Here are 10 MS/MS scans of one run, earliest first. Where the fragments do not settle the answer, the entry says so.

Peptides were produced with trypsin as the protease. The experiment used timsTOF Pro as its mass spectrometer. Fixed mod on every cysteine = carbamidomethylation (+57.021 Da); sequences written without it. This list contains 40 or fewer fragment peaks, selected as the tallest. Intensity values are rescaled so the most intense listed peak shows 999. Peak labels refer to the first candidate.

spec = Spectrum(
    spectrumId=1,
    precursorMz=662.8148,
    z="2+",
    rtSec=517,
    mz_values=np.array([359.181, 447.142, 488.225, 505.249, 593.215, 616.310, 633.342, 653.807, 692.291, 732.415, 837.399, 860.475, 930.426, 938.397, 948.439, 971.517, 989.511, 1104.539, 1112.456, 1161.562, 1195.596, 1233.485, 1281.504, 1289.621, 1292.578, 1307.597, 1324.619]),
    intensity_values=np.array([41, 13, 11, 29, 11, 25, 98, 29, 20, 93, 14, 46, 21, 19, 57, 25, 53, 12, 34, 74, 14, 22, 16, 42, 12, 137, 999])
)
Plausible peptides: not identified

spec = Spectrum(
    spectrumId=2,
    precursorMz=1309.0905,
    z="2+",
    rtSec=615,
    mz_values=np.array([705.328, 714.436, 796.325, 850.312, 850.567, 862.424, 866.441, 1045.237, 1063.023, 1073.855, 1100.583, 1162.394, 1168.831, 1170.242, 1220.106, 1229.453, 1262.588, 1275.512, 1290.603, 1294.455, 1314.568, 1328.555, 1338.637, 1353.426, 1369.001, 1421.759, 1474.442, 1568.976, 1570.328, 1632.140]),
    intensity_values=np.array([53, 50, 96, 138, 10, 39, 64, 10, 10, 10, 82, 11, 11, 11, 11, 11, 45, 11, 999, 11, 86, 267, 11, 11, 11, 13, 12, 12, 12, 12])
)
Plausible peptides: none found

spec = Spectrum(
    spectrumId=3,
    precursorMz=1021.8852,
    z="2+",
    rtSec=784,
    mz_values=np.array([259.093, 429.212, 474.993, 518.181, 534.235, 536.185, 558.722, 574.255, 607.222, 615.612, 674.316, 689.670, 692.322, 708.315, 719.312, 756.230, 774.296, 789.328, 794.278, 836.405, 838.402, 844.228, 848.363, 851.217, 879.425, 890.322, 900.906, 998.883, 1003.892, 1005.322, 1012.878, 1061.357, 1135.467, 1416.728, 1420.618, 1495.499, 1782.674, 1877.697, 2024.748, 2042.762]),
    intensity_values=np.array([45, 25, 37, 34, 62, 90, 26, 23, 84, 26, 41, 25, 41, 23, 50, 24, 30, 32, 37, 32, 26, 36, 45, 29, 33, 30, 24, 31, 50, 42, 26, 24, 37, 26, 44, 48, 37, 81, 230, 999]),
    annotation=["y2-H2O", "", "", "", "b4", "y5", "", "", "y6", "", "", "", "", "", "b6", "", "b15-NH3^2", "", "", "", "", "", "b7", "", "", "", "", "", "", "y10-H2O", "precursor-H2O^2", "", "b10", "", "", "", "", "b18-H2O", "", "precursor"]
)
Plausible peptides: {"RDDFANETADDADAGDSEE": 0.90}

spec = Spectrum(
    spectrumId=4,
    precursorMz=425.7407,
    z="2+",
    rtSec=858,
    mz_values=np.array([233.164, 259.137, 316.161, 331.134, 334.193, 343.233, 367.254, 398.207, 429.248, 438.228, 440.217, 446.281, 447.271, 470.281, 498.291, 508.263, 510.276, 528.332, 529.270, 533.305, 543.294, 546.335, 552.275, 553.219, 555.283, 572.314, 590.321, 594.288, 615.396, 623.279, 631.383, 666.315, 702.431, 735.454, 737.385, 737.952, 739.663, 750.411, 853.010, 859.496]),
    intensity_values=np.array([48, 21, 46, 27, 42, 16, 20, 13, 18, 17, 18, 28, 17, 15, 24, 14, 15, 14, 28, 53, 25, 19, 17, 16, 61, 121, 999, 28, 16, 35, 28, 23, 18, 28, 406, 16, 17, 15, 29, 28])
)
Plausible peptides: unidentified

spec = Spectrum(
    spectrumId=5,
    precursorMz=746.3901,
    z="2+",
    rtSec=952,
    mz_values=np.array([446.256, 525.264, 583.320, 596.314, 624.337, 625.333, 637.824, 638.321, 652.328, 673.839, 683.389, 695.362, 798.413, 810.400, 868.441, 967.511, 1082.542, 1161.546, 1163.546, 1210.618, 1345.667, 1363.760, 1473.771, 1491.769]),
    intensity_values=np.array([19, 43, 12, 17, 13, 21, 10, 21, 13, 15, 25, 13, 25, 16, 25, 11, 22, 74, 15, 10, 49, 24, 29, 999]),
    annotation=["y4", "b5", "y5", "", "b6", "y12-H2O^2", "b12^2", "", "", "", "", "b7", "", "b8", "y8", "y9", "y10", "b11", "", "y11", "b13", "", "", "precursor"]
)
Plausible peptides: {"(pyro)-QLGKDVADVHDIAK": 0.99}

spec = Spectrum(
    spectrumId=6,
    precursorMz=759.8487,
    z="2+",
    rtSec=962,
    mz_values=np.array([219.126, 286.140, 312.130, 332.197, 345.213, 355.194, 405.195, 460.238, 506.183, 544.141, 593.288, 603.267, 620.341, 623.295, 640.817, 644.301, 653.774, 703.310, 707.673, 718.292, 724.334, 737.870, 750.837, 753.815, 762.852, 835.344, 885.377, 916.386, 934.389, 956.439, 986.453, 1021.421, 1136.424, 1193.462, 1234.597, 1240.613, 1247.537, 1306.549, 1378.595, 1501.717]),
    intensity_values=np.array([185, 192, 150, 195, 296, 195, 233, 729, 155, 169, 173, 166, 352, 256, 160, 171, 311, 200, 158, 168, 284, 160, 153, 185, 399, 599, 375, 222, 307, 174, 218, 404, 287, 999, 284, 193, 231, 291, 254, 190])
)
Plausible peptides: unknown

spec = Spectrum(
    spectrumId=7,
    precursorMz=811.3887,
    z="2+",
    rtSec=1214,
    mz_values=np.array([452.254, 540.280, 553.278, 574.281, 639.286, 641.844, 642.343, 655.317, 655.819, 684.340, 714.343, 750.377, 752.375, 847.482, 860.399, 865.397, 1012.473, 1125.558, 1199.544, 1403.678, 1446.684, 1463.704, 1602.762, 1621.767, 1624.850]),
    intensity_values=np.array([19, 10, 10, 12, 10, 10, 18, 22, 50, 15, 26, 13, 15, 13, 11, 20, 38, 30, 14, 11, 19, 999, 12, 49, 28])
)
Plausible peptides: unidentified

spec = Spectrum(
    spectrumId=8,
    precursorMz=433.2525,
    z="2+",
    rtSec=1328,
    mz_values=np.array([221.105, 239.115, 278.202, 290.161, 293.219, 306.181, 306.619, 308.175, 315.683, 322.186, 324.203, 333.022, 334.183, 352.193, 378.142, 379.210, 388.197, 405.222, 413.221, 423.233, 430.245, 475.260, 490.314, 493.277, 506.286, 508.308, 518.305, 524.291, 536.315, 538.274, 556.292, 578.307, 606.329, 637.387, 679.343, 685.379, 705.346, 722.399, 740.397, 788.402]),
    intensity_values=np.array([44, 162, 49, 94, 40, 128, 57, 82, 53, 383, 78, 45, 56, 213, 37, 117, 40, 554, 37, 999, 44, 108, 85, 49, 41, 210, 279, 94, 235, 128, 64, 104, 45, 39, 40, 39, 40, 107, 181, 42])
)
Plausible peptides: unknown

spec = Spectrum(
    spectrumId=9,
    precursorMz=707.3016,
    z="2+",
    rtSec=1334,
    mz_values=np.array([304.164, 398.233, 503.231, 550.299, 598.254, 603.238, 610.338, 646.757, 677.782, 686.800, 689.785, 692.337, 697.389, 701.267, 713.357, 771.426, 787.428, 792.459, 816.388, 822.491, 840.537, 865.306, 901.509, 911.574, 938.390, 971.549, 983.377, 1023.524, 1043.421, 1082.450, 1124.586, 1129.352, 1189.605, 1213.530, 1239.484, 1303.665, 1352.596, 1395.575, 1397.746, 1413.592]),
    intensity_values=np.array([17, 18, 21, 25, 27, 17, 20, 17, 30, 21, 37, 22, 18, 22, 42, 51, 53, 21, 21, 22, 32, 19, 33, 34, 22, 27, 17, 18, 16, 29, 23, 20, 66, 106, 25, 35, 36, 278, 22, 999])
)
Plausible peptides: no confident match

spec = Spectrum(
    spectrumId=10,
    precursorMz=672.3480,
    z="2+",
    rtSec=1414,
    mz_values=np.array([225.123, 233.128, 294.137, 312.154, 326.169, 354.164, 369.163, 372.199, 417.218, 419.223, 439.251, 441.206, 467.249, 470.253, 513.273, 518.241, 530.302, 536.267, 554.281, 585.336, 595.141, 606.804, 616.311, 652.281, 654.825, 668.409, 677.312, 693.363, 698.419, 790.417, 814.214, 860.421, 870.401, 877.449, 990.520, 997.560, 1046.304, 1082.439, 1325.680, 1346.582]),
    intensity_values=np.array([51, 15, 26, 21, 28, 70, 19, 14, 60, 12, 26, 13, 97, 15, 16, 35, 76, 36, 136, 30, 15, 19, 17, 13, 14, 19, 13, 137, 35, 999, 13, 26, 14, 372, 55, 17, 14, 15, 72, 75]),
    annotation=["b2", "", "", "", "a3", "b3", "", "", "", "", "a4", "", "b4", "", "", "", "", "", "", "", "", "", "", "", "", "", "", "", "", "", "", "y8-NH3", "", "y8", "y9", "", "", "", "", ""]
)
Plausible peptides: {"(pyro)-QLEIAVFQGEAR": 0.25, "none of these": 0.75}